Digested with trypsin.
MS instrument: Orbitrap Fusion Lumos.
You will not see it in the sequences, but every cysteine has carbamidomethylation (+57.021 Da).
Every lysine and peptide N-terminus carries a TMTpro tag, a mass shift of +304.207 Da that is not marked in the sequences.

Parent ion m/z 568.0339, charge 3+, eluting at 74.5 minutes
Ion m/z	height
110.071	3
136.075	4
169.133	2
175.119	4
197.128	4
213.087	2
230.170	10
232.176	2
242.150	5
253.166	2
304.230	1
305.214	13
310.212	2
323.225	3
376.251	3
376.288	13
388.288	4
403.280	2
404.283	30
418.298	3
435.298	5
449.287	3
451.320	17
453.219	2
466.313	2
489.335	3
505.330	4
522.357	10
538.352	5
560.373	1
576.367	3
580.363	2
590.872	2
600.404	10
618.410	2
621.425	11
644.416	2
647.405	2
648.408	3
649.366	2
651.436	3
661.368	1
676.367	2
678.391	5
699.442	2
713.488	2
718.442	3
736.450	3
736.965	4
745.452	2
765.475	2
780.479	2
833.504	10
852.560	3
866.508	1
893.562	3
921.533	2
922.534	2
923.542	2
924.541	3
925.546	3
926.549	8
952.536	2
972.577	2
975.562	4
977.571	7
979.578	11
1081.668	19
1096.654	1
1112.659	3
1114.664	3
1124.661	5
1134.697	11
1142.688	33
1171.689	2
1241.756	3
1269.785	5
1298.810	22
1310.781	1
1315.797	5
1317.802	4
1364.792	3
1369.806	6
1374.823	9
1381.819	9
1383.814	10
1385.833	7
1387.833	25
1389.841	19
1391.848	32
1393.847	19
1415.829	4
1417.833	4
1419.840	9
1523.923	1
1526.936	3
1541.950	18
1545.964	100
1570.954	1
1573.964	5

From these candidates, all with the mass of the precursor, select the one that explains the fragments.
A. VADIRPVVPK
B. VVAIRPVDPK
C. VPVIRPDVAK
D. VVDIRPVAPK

Which one? C, VPVIRPDVAK.

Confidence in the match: very strong, 99%
Ions assigned:
  404.283 b_1
  1298.810 y_9
  1081.668 b_7
  451.320 y_1
  305.214 cleaved tag
  376.288 a_1
  621.425 y_3
  833.504 y_5
  522.357 y_2
  600.404 b_3
  678.391 internal-PVIRPD
  435.298 b_5++
  505.330 y_2-NH3
  736.450 y_4
  852.560 b_5-NH3
  718.442 y_4-H2O
  713.488 b_4
  466.313 internal-PVIR
  972.577 y_6-NH3
  253.166 y_2-NH3++
  310.212 internal-PVI
  590.872 b_8++